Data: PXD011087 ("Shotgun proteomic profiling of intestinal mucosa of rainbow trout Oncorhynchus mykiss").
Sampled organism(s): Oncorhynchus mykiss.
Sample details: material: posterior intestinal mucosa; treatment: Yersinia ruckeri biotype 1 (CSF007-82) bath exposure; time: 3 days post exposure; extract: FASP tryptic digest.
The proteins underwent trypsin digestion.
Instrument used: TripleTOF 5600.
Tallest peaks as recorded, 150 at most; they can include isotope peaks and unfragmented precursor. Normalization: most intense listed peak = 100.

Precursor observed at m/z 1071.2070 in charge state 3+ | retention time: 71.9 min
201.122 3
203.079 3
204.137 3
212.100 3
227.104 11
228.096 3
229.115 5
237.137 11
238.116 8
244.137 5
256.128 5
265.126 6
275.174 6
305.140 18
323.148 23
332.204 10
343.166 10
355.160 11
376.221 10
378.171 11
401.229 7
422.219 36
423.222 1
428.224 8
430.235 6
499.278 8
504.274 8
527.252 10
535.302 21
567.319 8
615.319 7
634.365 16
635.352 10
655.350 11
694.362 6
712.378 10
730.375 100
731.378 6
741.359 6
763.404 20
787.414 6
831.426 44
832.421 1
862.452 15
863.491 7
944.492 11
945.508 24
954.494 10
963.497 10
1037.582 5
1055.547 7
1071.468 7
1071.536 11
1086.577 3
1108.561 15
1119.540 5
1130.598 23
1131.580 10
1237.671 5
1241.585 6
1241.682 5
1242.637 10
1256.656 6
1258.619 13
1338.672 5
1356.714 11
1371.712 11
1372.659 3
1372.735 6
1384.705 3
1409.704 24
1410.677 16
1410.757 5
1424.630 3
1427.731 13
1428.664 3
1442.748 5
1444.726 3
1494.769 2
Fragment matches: y2 +GK 204.137, y3 +A 275.174, y4 +T 376.221, y5 +Q 504.274, y7 +PE 730.375, y8 +T 831.426, y9 +L 944.492, y10 +W 1130.598, y11 +Q 1258.619, y12 +L 1371.712, y13 +A 1442.748, b3 +GQH 323.148, b4 +V 422.219, b5 +I 535.302, b6 +V 634.365, b7 +E 763.404, b13 1427.731, y6-H2O 615.319, y7-H2O 712.378, b3-H2O 305.140, b9-H2O 945.508, b10-H2O 1108.561, b12-H2O 1338.672, b13-H2O 1409.704, b13-NH3 1410.677, int(PE) 227.104, int(HV) 237.137, int(PSAS) 343.166, int(PEQTA) 527.252, b4 13C 423.222, y7 13C 731.378
Top candidate: GQHVIVEVTYETAPSASALQWLTPEQTAGK (prob. 0.99)
Elemental formula: C143H223N37O47
Monoisotopic mass: 3210.6197 Da
Precursor mass error: -6.4 ppm
Matched intensity: 63%
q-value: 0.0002
Stretches of unproven order: G1-H3, V8-A13, P14-S17, P24-E25, G29-K30